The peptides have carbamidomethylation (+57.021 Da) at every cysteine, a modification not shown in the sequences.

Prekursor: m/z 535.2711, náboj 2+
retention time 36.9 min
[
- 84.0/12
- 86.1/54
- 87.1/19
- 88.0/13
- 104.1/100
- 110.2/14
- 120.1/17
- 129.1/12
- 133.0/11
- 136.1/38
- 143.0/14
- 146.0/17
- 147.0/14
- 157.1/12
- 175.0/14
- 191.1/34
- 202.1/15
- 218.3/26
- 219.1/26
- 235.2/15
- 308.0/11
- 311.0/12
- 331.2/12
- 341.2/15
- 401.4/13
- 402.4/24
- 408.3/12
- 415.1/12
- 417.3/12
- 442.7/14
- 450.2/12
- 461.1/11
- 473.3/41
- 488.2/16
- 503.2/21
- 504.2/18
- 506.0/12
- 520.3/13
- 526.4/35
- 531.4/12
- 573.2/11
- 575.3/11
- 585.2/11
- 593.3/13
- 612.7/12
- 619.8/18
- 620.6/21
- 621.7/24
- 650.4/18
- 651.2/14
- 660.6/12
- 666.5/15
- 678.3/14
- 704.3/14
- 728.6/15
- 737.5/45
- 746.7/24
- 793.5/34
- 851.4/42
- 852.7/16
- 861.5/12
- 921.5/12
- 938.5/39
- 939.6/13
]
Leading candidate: MSNSFTAIAK (99%)
Modified residues: none; Chemical formula: C46H76N12O15S; Monoisotopic mass: 1068.5274 Da; Error: +0.2 ppm; From protein: Ventricular zone-expressed PH domain-containing protein homolog 1 (VEPH1, Q14D04); Location: 352-361; Taxon: Homo sapiens; Measured neutral mass: 1068.528 Da; Order not shown by the fragments: A9-K10
Fragment ions: 86.1 (immonium L/I) | 120.1 (immonium F) | 129.1 (y1-H2O) | 191.1 (a2) | 218.3 (y2) | 219.1 (b2) | 331.2 (y3) | 402.4 (y4) | 503.2 (y5) | 526.4 (p-H2O++) | 650.4 (y6) | 737.5 (y7) | 851.4 (y8) | 921.5 (y9-NH3) | 938.5 (y9) | 939.6 (y9 13C)

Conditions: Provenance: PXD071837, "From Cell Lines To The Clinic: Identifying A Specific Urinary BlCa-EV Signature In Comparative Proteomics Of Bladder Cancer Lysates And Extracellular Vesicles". Sample from Homo sapiens. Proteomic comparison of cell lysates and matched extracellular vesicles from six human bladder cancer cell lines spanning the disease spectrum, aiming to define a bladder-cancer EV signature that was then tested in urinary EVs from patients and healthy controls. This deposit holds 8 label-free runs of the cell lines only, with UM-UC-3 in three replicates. The peptides result from digestion with trypsin. Fragmentation by HCD; spectra measured on Orbitrap Eclipse. Fragment m/z values are accurate only to about 0.5.